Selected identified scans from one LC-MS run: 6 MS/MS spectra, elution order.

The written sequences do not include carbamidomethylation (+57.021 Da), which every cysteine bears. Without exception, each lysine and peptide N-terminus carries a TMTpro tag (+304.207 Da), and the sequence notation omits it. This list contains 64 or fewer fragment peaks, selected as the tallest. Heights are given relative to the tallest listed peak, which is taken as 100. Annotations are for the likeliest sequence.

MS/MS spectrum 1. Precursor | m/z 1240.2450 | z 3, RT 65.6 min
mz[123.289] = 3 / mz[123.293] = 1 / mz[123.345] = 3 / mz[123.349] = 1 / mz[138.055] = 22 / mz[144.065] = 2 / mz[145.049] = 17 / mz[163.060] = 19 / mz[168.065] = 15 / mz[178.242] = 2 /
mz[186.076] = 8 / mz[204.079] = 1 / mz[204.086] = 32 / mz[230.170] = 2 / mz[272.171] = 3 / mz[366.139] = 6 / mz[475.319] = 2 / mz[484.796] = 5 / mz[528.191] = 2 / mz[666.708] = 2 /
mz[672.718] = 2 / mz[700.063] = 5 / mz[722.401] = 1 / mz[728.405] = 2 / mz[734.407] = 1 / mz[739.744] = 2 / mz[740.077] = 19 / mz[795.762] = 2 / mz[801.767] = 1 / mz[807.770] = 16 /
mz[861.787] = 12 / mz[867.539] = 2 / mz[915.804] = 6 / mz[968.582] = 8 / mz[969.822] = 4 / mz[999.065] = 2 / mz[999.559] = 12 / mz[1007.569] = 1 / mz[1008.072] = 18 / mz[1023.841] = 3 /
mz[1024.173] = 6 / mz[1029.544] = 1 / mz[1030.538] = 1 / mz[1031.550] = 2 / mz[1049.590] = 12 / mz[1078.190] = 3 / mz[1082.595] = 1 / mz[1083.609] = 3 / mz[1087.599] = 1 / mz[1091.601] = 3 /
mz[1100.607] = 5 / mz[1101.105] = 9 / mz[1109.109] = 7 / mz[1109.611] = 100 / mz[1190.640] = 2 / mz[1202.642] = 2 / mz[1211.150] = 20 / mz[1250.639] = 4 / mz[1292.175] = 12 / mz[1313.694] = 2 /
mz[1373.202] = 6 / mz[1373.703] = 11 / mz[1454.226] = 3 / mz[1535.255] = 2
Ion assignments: 1109.611 (Y1^2) | 204.086 (oxonium HexNAc) | 138.055 (oxonium HexNAc fragment) | 1211.150 (Y2^2) | 740.077 (Y1^3) | 1008.072 (Y0^2) | 807.770 (Y2^3) | 168.065 (oxonium HexNAc-2H2O) | 861.787 (Y3^3) | 1292.175 (Y3^2) | 1373.703 (Y4^2 iso1) | 968.582 (y5) | 186.076 (oxonium HexNAc-H2O) | 1373.202 (Y4^2) | 366.139 (oxonium HexHexNAc) | 915.804 (Y4^3) | 484.796 (y5^2) | 969.822 (Y5^3) | 272.171 (y2) | 1454.226 (Y5^2) | 1083.609 (y6) | 475.319 (b2) | 144.065 (oxonium HexNAc fragment) | 1313.694 (y8) | 1031.550 (b7-NH3 iso1) | 867.539 (y4) | 528.191 (oxonium Hex2HexNAc) | 1030.538 (b7-NH3) | 1029.544 (b7-H2O)
Rank 1: GLN[Glycan:HexNAc2Hex8]LTEDTYKPR via the M+1 peak (strong, 90%)
Calculated monoisotopic mass: 3716.7158 Da | Neutral mass: 3717.713 Da (M+1 peak)

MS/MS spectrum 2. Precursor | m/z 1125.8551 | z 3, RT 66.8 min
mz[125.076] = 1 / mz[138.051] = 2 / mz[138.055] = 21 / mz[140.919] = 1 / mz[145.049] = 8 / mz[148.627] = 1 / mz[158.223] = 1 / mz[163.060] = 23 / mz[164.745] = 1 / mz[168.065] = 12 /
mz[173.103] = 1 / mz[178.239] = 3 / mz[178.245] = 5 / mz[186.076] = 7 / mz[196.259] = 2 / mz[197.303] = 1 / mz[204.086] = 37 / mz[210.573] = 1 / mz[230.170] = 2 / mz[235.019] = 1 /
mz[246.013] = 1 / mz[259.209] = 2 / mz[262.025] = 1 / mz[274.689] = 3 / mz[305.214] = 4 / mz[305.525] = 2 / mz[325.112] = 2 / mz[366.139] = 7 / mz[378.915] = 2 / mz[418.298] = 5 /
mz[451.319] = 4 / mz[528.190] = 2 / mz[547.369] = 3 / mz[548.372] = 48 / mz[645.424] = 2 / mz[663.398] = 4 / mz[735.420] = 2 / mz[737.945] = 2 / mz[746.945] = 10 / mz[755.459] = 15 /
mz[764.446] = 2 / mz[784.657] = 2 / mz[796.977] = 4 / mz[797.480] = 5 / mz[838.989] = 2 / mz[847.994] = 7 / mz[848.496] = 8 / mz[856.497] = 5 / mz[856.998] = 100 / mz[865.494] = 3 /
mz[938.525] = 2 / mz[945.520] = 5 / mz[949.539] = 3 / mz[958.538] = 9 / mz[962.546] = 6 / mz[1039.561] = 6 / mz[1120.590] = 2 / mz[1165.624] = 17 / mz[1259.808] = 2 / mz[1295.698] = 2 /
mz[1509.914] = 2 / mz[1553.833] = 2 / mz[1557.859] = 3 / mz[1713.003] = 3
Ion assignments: 856.998 (Y1^2) | 548.372 (y2) | 204.086 (oxonium HexNAc) | 138.055 (oxonium HexNAc fragment) | 755.459 (Y0^2) | 168.065 (oxonium HexNAc-2H2O) | 958.538 (Y2^2) | 186.076 (oxonium HexNAc-H2O) | 366.139 (oxonium HexHexNAc) | 1039.561 (Y3^2) | 962.546 (b6) | 945.520 (b6-NH3) | 418.298 (b1) | 663.398 (y3) | 451.319 (y1) | 305.214 (tag ion) | 865.494 (y5) | 274.689 (y2^2) | 1713.003 (Y1) | 645.424 (b3) | 1120.590 (Y4^2) | 1509.914 (Y0) | 528.190 (oxonium Hex2HexNAc) | 764.446 (y4)
Rank 1: LN[Glycan:HexNAc2Hex9]LTTDPK via the M+1 peak (strong, 90%)
Calculated monoisotopic mass: 3373.5401 Da | Neutral mass: 3374.543 Da (M+1 peak)

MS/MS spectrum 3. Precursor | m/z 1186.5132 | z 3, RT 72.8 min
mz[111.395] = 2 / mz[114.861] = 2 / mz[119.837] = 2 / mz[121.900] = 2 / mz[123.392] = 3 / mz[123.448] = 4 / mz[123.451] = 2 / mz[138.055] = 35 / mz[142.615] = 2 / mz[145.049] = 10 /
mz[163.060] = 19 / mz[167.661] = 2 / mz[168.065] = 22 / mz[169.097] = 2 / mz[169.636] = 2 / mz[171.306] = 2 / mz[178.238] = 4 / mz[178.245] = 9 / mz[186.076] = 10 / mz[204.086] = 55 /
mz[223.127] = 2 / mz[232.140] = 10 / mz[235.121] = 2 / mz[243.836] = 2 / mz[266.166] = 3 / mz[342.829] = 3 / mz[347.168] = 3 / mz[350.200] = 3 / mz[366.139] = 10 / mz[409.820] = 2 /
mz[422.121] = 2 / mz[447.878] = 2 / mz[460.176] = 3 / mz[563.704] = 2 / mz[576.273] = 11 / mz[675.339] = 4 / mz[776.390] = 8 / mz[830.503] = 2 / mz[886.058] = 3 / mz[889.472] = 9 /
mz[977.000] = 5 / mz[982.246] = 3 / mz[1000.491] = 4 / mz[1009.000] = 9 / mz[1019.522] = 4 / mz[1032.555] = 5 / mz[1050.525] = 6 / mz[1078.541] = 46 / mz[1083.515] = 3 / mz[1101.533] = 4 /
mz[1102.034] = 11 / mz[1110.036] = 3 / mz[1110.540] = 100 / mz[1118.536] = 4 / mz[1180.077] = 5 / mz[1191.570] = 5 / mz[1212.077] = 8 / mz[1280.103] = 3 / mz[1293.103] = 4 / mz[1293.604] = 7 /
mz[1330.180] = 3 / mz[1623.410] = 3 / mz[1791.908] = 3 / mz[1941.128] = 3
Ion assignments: 204.086 (oxonium HexNAc) | 138.055 (oxonium HexNAc fragment) | 168.065 (oxonium HexNAc-2H2O) | 576.273 (y5) | 186.076 (oxonium HexNAc-H2O) | 366.139 (oxonium HexHexNAc) | 232.140 (y2) | 889.472 (y8) | 1009.000 (Y0^2) | 1212.077 (Y2^2) | 776.390 (y7) | 1293.604 (Y3^2 iso1) | 1118.536 (y10) | 675.339 (y6) | 1293.103 (Y3^2) | 347.168 (y3)
Rank 1: N[Glycan:HexNAc2Hex7]M[Oxidation]SFVNDLTVTQDGR (strong, 90%)
Calculated monoisotopic mass: 3556.5192 Da | Error: -0.4 ppm | Neutral mass: 3556.518 Da

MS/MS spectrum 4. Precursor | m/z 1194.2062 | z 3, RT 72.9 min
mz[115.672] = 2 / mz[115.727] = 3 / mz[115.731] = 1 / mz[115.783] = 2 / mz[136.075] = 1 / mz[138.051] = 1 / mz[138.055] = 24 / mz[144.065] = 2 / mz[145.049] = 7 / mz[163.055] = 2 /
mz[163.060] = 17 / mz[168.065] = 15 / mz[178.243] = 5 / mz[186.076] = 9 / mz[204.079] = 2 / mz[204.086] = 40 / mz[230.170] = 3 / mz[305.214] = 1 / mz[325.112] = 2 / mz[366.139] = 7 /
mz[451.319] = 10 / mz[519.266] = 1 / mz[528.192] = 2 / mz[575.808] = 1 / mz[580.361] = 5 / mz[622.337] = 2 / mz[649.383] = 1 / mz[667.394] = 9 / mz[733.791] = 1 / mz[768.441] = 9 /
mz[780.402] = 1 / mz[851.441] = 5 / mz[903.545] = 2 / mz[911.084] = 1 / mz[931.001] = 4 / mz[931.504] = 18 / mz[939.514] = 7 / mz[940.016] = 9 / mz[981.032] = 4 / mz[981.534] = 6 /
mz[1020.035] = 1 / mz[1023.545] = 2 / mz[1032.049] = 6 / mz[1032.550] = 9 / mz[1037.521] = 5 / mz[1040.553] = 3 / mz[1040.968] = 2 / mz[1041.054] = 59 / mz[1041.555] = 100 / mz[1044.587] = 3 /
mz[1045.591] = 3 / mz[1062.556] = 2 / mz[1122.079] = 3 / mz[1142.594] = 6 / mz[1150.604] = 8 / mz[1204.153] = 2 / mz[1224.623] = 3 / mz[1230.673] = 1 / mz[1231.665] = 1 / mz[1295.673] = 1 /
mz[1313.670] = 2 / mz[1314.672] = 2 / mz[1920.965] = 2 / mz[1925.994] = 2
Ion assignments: 1041.555 (Y1^2 iso1) | 1041.054 (Y1^2) | 204.086 (oxonium HexNAc) | 138.055 (oxonium HexNAc fragment) | 931.504 (y5) | 168.065 (oxonium HexNAc-2H2O) | 451.319 (y1) | 940.016 (Y0^2 iso1) | 768.441 (y4) | 667.394 (y3) | 186.076 (oxonium HexNAc-H2O) | 939.514 (Y0^2) | 366.139 (oxonium HexHexNAc) | 1142.594 (Y2^2) | 580.361 (y2) | 1045.591 (y6 iso1) | 1044.587 (y6) | 528.192 (oxonium Hex2HexNAc) | 144.065 (oxonium HexNAc fragment) | 1231.665 (y7 iso1) | 1230.673 (y7) | 305.214 (tag ion) | 649.383 (y3-H2O) | 136.075 (Y immonium)
Rank 1: N[Glycan:HexNAc2Hex8]GTAWIYTSEK (strong, 90%)
Calculated monoisotopic mass: 3579.5993 Da | Error: -0.7 ppm | Neutral mass: 3579.597 Da

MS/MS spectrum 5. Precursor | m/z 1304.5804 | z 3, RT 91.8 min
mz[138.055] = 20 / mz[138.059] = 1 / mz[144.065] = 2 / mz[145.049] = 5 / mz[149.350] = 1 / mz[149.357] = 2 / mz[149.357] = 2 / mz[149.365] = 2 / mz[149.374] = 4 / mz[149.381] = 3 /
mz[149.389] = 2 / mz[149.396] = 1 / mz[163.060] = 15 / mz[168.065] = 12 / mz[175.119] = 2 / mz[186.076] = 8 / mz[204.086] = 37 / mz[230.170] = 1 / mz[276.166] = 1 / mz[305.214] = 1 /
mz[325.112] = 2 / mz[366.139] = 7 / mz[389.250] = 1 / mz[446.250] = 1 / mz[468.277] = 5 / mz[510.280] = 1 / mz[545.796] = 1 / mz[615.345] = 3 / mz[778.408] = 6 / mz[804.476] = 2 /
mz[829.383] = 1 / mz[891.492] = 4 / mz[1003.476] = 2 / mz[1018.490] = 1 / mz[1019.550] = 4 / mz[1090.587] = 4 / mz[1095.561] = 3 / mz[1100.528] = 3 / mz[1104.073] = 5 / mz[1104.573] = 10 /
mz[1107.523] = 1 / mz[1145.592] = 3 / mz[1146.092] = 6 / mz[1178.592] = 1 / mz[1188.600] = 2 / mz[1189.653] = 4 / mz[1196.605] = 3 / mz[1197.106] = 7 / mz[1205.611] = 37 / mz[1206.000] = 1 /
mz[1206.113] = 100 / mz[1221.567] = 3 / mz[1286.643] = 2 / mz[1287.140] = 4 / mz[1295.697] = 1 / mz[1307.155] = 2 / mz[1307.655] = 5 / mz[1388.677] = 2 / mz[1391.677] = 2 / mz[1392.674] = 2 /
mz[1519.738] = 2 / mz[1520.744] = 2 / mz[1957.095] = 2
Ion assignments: 1206.113 (Y1^2 iso1) | 204.086 (oxonium HexNAc) | 1205.611 (Y1^2) | 138.055 (oxonium HexNAc fragment) | 168.065 (oxonium HexNAc-2H2O) | 1104.573 (Y0^2 iso1) | 186.076 (oxonium HexNAc-H2O) | 366.139 (oxonium HexHexNAc) | 778.408 (b3) | 1104.073 (Y0^2) | 468.277 (b1) | 1307.655 (Y2^2 iso1) | 1019.550 (b5) | 1189.653 (b7) | 891.492 (b4) | 1090.587 (b6) | 1100.528 (y10-NH3) | 615.345 (b2) | 175.119 (y1) | 144.065 (oxonium HexNAc fragment) | 1188.600 (y11) | 1307.155 (Y2^2) | 276.166 (y2) | 1018.490 (y9) | 389.250 (y3) | 305.214 (tag ion)
Rank 1: YFYLQAVNSEGQN[Glycan:HexNAc2Hex8]LTR via the M+2 peak (strong, 90%)
Calculated monoisotopic mass: 3908.7157 Da | Neutral mass: 3910.719 Da (M+2 peak)

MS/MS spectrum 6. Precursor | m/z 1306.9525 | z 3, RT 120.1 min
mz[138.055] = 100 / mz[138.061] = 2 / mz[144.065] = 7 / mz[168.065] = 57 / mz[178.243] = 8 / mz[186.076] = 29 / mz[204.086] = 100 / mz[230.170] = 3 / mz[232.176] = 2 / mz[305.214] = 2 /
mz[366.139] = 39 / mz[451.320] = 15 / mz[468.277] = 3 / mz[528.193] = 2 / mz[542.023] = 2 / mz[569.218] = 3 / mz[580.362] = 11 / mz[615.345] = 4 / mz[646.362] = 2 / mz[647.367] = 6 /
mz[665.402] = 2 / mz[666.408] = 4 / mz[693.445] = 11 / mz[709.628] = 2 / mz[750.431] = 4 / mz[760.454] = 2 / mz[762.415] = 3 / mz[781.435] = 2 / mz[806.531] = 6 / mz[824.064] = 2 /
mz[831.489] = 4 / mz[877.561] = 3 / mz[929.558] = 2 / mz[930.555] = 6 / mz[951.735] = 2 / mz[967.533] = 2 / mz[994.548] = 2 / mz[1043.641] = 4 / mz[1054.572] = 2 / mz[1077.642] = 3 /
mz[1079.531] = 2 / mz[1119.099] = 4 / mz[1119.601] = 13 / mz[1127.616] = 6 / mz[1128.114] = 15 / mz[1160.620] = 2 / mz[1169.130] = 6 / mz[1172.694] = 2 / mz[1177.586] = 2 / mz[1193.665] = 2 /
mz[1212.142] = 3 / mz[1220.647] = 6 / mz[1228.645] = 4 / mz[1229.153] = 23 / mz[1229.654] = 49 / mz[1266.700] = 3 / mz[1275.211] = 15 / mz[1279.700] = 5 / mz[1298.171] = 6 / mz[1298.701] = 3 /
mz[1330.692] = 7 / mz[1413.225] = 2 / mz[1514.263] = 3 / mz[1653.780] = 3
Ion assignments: 138.055 (oxonium HexNAc fragment) | 204.086 (oxonium HexNAc) | 168.065 (oxonium HexNAc-2H2O) | 1229.654 (Y1^2 iso1) | 366.139 (oxonium HexHexNAc) | 186.076 (oxonium HexNAc-H2O) | 1229.153 (Y1^2) | 1128.114 (Y0^2 iso1) | 451.320 (y1) | 580.362 (y2) | 693.445 (y3) | 144.065 (oxonium HexNAc fragment) | 1330.692 (Y2^2) | 1127.616 (Y0^2) | 806.531 (y4) | 1279.700 (y9) | 615.345 (b2) | 468.277 (b1) | 1077.642 (y7) | 762.415 (b3) | 877.561 (y5) | 1177.586 (b7) | 305.214 (tag ion) | 528.193 (oxonium Hex2HexNAc)
Rank 1: YFFN[Glycan:HexNAc5Hex4]VSDEAALLEK via the M+1 peak (strong, 90%)
Calculated monoisotopic mass: 3916.8260 Da | Neutral mass: 3917.836 Da (M+1 peak)

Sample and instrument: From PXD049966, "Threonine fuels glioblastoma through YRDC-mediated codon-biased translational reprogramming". Organism: Homo sapiens. The study asks how threonine and the tRNA t6A-modifying enzyme YRDC support elevated translation in glioblastoma stem cells. Proteomes of patient-derived glioblastoma stem cells grown in control or threonine-altered medium were compared using multiplexed TMTpro labelling. Cell pellets lysed in NP-40 buffer with protease and phosphatase inhibitors; 50 µg protein trypsin-digested, TMTpro labelled, fractionated, and analysed on an Orbitrap Fusion Lumos with MS2 acquisition. Recorded for this sample: strain: GSC456; material: glioblastoma stem cells; health: glioblastoma; fraction: 04. For digestion, trypsin was used. Mass spectrometer Orbitrap Fusion Lumos, fragmentation HCD.